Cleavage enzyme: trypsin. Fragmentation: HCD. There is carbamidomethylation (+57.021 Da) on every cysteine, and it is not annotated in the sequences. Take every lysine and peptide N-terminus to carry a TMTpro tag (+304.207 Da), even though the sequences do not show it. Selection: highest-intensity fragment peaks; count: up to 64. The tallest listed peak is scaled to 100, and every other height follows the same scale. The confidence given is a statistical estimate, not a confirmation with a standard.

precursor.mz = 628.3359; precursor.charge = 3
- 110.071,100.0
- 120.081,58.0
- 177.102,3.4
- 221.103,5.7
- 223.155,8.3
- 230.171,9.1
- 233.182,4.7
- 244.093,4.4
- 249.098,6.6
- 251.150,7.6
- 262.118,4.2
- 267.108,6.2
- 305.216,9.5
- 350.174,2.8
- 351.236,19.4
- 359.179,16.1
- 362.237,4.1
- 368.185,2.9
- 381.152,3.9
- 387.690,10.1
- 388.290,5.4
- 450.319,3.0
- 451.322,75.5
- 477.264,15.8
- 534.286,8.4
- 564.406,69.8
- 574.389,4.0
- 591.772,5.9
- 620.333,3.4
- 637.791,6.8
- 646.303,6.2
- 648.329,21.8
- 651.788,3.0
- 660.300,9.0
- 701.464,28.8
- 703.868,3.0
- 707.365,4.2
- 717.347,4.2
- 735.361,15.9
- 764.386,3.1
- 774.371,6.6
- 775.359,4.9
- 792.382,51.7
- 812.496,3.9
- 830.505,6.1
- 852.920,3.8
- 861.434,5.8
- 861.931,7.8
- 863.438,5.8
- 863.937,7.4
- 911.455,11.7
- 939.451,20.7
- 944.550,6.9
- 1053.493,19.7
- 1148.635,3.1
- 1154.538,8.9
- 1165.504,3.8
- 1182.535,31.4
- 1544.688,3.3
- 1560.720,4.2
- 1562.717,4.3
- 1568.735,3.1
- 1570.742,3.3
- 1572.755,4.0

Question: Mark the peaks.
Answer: 110.071 (Imm-H), 451.322 (y(1)), 564.406 (y(2)), 120.081 (Imm-F), 792.382 (b(6)), 1182.535 (b(9)), 701.464 (y(3)), 648.329 (b(4)), 939.451 (b(7)), 1053.493 (b(8)), 351.236 (y(3) 2+), 735.361 (b(5)), 477.264 (b(2)), 911.455 (a(7)), 305.216 (tag ion), 660.300 (b(10) 2+), 1154.538 (a(9)), 534.286 (b(3)), 223.155 (HL-CO internal), 251.150 (HL internal), 944.550 (y(5)), 249.098 (EH-H2O internal), 774.371 (b(6)-H2O), 267.108 (EH internal), 830.505 (y(4)), 775.359 (b(6)-NH3), 244.093 (NE internal), 707.365 (a(5)), 717.347 (b(5)-H2O), 262.118 (FN internal), 362.237 (b(1)), 381.152 (NEH internal), 812.496 (y(4)-H2O), 1165.504 (b(9)-NH3), 620.333 (a(4)), 1148.635 (y(7)), 764.386 (a(6)), 703.868 (y(10) 2+), 651.788 (b(10)-NH3 2+)

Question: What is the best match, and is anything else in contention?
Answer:
- GDGNSGFNEHLK 99%

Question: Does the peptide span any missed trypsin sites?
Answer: None.